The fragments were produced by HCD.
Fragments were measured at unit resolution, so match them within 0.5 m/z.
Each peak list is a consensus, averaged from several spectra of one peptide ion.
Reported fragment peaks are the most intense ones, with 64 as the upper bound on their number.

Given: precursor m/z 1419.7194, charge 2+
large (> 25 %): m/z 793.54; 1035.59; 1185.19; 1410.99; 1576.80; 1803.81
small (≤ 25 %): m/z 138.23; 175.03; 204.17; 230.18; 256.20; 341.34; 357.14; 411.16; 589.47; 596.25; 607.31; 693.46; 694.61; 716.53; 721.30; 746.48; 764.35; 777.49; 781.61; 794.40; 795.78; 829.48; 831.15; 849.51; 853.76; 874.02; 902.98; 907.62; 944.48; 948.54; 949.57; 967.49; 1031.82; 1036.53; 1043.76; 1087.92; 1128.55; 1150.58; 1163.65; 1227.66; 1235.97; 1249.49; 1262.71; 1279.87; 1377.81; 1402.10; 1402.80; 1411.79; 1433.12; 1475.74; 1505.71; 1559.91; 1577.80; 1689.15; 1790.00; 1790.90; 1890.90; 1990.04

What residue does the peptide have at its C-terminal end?
R = arginine.

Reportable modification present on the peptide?
No, nothing to report.

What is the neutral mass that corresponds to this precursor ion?
Result 2837.424 Da; calc: (m/z − 1.00728) × 2.

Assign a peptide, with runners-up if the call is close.
GVVLTHGGQVTNVAQQVDGANPNLYMR, probability 99%

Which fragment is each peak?
175.03 → y1
256.20 → b3
341.34 → a4
589.47 → b6-18
607.31 → b6
693.46 → a8
721.30 → b8
793.54 → y6
794.40 → y6 M+1
829.48 → y15-18^2
849.51 → b9
907.62 → y7
948.54 → b10
949.57 → b10 M+1
1035.59 → y9
1036.53 → y9 M+1
1150.58 → y10
1163.65 → b12
1185.19 → y22^2
1249.49 → y11
1262.71 → b13
1377.81 → y12
1410.99 → parent-18^2
1505.71 → y13
1576.80 → y14
1577.80 → y14 M+1
1790.00 → y16
1790.90 → y16 M+1
1890.90 → y17
1990.04 → y18

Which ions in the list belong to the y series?
y1, y6, y7, y9, y10, y11, y12, y13, y14, y16, y17, y18 and y22.

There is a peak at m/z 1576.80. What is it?
For m/z 1576.80, the assignment is y14: the last 14 residues (AQQVDGANPNLYMR), charge 1+.